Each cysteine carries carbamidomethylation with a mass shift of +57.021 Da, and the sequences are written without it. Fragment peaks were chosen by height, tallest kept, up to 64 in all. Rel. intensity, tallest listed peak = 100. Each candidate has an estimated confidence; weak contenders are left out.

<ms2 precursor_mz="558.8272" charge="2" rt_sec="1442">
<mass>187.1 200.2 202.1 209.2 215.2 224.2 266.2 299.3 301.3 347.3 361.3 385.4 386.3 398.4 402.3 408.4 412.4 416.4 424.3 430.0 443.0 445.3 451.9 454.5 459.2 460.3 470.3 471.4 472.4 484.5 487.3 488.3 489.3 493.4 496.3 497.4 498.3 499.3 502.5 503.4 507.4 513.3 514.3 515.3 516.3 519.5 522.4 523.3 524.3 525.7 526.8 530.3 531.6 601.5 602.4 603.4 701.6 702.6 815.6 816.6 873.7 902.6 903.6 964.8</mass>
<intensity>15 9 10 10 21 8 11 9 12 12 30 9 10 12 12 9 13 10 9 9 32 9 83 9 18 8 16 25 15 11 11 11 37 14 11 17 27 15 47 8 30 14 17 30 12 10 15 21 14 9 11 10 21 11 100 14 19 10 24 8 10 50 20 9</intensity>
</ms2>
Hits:
1. LTSNVLQHAK[+6.0201]	0.99
PTMs: a heavy SILAC label on K10 | Calculated monoisotopic mass: 1115.6394 Da | Precursor error: +0.4 ppm | Intensity explained: 57% | Organism: Saccharomyces cerevisiae | Precursor neutral mass: 1115.640 Da | Residues whose order the peaks leave open: A9-K10
What each peak is:
- y2, 224.2
- y3, 361.3
- y4, 489.3
- y5, 602.4
- y6, 701.6
- y7, 815.6
- y7²⁺, 408.4
- y8, 902.6
- y8²⁺, 451.9
- y9²⁺, 502.5
- b2, 215.2
- b4, 416.4
- b5, 515.3
- y4-H2O, 471.4
- y8-H2O²⁺, 443.0
- b4-H2O, 398.4
- b5-H2O, 497.4
- b5-NH3, 498.3
- a2, 187.1
- b5 13C, 516.3
- y5 13C, 603.4
- y6 13C, 702.6
- y7 13C, 816.6
- y8 13C, 903.6

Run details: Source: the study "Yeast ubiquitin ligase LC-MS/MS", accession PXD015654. Origin (species): Saccharomyces cerevisiae. The study screens for substrates of the yeast ubiquitin ligase Hrt3 (F-box subunit of the SCF complex) by combining SILAC quantitative proteomics with Hrt3 overexpression and knockout. Light- and heavy-labelled cultures are mixed, and ubiquitin conjugates or total lysates are separated by SDS-PAGE into gel slices for LC-MS/MS. SILAC light/heavy Lys/Arg cultures mixed 1:1, glass-bead lysis under denaturing conditions, Ni-NTA enrichment of ubiquitin conjugates, 10% SDS-PAGE gel slices, in-gel trypsin digestion; LC-MS/MS on LTQ Orbitrap Velos. Experimental condition: material: cells; medium: synthetic complete medium (SILAC light/heavy); time: early logarithmic phase. Protease: trypsin. Fragmentation by CID; spectra measured on LTQ Orbitrap Velos. Fragment masses are of low resolution, good to about 0.5 m/z.